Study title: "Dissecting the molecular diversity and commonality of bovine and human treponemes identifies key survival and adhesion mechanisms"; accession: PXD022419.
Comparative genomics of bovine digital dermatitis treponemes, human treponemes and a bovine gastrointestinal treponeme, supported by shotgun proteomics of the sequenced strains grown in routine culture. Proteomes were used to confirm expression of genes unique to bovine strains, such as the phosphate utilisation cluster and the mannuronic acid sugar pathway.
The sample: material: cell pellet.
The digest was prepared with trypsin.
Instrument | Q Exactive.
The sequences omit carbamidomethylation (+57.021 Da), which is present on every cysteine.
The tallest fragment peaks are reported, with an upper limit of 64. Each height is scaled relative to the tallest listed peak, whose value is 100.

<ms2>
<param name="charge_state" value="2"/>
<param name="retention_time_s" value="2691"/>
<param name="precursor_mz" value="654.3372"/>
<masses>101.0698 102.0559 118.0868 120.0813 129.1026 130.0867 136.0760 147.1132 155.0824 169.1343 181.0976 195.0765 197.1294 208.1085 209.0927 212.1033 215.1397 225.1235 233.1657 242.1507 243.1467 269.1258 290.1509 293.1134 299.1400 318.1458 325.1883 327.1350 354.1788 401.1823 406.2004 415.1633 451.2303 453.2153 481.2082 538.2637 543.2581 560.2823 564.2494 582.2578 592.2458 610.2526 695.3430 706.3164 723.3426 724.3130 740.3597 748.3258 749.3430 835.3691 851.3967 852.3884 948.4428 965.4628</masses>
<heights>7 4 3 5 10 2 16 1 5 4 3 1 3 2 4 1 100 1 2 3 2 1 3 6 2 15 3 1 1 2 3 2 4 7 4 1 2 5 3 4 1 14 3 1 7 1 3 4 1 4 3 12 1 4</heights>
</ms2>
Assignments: 101.0698 is imm. Q, 102.0559 is imm. E, 118.0868 is y1, 136.0760 is imm. Y, 155.0824 is PG internal, 197.1294 is y2-H2O, 212.1033 is NP internal, 215.1397 is y2, 242.1507 is LQ internal, 243.1467 is b2, 269.1258 is NPG internal, 293.1134 is YE internal, 299.1400 is YY-CO internal, 318.1458 is PGY internal, 325.1883 is y3-H2O, 327.1350 is YY internal, 406.2004 is YEL internal, 481.2082 is PGYY internal, 538.2637 is b9-H2O 2+, 543.2581 is b5-NH3, 560.2823 is b5, 610.2526 is PGYYE internal, 706.3164 is b6-NH3, 723.3426 is b6, 835.3691 is b7-NH3, 852.3884 is b7, 948.4428 is b8-NH3, 965.4628 is b8
Best match: KNPGYYELQPV (prob. 99%)
Mods: none | Precursor error: +3.1 ppm | Share of listed intensity explained: 75% | Bond coverage: 7 of 10 | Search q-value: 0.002 | Observed mass: 1306.660 Da | Termini: one end was not made by the enzyme